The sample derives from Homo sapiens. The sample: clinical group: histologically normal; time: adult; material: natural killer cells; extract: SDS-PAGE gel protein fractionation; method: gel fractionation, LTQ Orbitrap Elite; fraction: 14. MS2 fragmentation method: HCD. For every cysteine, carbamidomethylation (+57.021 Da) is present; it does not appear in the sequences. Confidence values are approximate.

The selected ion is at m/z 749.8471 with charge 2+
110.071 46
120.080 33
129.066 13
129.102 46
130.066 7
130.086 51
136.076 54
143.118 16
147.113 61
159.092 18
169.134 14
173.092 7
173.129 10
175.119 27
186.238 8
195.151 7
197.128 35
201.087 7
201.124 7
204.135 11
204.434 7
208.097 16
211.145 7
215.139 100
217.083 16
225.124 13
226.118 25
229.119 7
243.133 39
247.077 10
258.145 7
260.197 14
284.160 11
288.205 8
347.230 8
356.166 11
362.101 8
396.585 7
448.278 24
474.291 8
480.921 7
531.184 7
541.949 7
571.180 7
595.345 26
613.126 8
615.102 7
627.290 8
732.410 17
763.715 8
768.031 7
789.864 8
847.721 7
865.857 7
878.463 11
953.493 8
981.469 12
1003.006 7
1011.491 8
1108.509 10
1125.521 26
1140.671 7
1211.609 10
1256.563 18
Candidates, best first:
1. ELMDDYHFTSIK, 99%
Formula: C67H99N15O22S
Calculated mass: 1497.6810 Da
Explained intensity: 59%
Bonds covered: 8 of 11
Taxon: Homo sapiens
Ion assignments:
m/z 110.071: imm(H)
m/z 120.080: imm(F)
m/z 129.102: y_1-H2O
m/z 130.086: y_1-NH3
m/z 136.076: imm(Y)
m/z 147.113: y_1
m/z 173.129: internal SI-CO
m/z 201.124: internal SI
m/z 215.139: a_2
m/z 225.124: b_2-H2O
m/z 243.133: b_2
m/z 247.077: internal MD
m/z 260.197: y_2
m/z 347.230: y_3
m/z 356.166: b_3-H2O
m/z 362.101: internal MDD
m/z 448.278: y_4
m/z 531.184: internal DDYH
m/z 595.345: y_5
m/z 732.410: y_6
m/z 1125.521: y_9
m/z 1256.563: y_10